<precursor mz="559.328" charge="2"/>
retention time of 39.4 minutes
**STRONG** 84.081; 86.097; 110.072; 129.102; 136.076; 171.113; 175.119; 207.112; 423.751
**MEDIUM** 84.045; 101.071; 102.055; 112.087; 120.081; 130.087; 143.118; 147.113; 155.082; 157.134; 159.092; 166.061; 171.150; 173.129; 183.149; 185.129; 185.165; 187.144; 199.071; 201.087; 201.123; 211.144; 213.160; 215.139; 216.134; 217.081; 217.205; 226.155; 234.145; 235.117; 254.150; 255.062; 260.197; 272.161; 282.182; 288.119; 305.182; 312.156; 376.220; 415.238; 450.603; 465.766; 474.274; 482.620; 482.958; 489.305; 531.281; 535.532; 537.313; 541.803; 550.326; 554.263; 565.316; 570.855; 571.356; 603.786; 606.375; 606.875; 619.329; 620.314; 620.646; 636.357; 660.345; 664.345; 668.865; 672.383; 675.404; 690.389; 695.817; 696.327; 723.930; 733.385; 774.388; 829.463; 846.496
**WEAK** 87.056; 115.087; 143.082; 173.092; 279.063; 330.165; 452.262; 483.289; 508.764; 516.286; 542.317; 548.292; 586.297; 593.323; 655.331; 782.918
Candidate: GLTPLAYARR
Estimated probability: 0.95
Competing matches: n/a
Elemental formula: C50H84N16O13
Matched intensity: 37%
Backbone bonds with an ion: 5 of 9
Protein match: Arf-GAP with GTPase, ANK repeat and PH domain-containing protein 3 (Agap3, Q8VHH5)
Taxon: Mus musculus
Fragment assignments: Imm-L/I 86.097, Imm-R-NH3 112.087, Imm-Y 136.076, a(2) 143.118, b(2) 171.113, y(1) 175.119, b(3)-H2O 254.150, b(3) 272.161, PLA internal 282.182, y(7)-NH3++ 415.238, y(7)++ 423.751, y(8)-NH3++ 465.766, y(8)++ 474.274, PLAYA internal 516.286, y(4)-NH3 548.292, p-H2O++ 550.326, y(4) 565.316, y(5)-NH3 619.329, y(5) 636.357, PLAYAR internal 672.383, y(7)-NH3 829.463, y(7) 846.496

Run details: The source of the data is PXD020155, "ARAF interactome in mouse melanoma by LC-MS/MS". The biological material was derived from Mus musculus. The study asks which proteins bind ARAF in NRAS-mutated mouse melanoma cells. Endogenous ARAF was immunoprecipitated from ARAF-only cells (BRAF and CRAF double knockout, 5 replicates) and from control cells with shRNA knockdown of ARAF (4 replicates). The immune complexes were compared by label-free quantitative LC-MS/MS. Experimental condition: strain: NRAS-mutated mouse melanoma cells; material: cultured melanoma cells; medium: HAM F-12 with 10% fetal bovine serum; extract: anti-ARAF immunoprecipitation, on-bead tryptic digest. Proteins were proteolysed with trypsin. The fragmentation method was HCD, and the measurements were made on Q Exactive HF-X.